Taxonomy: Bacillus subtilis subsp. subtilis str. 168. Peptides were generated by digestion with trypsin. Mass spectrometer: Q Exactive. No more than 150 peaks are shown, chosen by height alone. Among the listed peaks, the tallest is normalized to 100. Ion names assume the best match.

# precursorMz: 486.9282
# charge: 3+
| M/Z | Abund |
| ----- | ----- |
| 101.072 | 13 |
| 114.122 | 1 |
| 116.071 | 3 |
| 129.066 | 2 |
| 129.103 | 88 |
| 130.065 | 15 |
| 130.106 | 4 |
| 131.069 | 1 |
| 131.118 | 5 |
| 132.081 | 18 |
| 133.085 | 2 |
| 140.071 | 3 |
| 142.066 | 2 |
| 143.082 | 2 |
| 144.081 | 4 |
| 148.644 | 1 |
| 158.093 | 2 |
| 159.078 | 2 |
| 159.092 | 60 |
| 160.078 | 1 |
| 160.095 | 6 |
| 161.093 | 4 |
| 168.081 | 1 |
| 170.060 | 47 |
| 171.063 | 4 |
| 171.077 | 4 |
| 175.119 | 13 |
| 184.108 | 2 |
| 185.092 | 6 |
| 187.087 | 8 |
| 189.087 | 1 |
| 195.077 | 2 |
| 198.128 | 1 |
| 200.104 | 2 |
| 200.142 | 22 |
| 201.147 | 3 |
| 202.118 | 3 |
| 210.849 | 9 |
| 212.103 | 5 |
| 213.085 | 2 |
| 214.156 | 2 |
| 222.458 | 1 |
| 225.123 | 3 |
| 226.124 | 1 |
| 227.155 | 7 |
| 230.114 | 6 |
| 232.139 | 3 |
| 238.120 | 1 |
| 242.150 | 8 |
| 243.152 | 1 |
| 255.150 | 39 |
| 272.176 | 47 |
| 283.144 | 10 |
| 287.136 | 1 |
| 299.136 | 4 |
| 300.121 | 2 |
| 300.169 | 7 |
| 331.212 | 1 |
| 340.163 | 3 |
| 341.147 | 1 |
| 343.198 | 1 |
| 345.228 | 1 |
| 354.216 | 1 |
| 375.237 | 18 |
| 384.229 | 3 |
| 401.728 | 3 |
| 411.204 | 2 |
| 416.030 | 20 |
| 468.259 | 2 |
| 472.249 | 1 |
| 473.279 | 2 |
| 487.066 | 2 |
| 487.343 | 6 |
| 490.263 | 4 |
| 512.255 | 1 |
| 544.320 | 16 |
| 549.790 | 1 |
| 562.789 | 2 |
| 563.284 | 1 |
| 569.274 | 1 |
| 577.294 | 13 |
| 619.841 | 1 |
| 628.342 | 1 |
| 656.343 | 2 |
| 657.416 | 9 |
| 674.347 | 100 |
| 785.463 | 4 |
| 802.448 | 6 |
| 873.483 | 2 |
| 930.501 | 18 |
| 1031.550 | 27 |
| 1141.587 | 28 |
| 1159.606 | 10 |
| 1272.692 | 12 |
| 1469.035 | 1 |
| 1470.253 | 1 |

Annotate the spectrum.
y1+ (175.119), y3+ (375.237), y4+ (490.263), y5+ (577.294), y6+ (674.347), y7+ (802.448), y7++ (401.728), y8+ (873.483), y9+ (930.501), y10+ (1031.550), y11+ (1159.606), y12+ (1272.692), b2+ (300.169), y1-NH3+ (158.093), y4-H2O+ (472.249), y6-H2O+ (656.343), y11-H2O+ (1141.587), y12-NH3++ (628.342), b3-NH3+ (411.204), b4-NH3+ (512.255), b5-NH3+ (569.274), a2+ (272.176), int(GA) (129.066), int(TG) (159.078), int(PS) (185.092), int(QT-CO) (202.118), int(QT-H2O) (212.103), int(LQ-CO) (214.156), int(QT) (230.114), int(LQ) (242.150), int(QTG) (287.136), int(PSD) (300.121), int(LQT) (343.198), int(GAKP) (354.216), immonium Q (101.072), immonium W (159.092), immonium W iso1 (160.095), int(LQ) iso1 (243.152)

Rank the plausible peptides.
#1 WLQTGAKPSDTVR, probability 0.99